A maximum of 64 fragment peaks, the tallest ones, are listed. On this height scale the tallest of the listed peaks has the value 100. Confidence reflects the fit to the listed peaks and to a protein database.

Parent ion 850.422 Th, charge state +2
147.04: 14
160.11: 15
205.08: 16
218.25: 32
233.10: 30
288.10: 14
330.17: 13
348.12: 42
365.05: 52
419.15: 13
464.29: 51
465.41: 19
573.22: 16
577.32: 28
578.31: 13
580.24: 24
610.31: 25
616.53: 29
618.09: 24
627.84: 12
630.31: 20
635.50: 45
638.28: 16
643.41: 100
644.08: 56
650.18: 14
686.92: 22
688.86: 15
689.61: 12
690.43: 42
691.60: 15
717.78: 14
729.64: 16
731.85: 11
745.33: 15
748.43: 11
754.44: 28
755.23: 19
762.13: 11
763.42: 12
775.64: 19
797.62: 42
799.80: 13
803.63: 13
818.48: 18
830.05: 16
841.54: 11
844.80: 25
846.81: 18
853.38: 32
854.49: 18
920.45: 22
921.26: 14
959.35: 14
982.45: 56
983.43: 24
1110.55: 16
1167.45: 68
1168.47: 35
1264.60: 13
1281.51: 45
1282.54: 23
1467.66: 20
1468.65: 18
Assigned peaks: 147.04: y1 +K | 218.25: y2 +A | 365.05: y3 +F | 464.29: y4 +V | 577.32: y5 +I | 690.43: y6 +L | 853.38: y7 +Y | 982.45: y8 +E | 1110.55: y9 +Q | 1167.45: y10 +G | 1281.51: y11 +N | 1467.66: y13 +DA | 233.10: b2 +MT | 348.12: b3 +D | 419.15: b4 +A | 1264.60: y11-NH3 | 330.17: b3-H2O | 573.22: b6-NH3 | 205.08: a2 | 841.54: parent-H2O²⁺ | 465.41: y4+i | 578.31: y5+i | 691.60: y6+i | 854.49: y7+i | 983.43: y8+i | 1168.47: y10+i | 1282.54: y11+i | 1468.65: y13+i
First choice: MTDANGQEYLIVFAK - secure
Modifications: none; Molecular formula: C76H118N18O24S; Calculated mass: 1698.8287 Da; Share of listed intensity explained: 49%; Cleavages seen: 13 of 14; Source protein: Uncharacterized protein (HMPREF0389_00414, D6GS58); Stretches of unproven order: M1-T2

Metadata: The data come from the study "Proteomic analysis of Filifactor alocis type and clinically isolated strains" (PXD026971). This one is from Filifactor alocis. For digestion, trypsin was used. The spectra come from Orbitrap Fusion, and fragmentation was by HCD. Fragment tolerance: 0.5 m/z.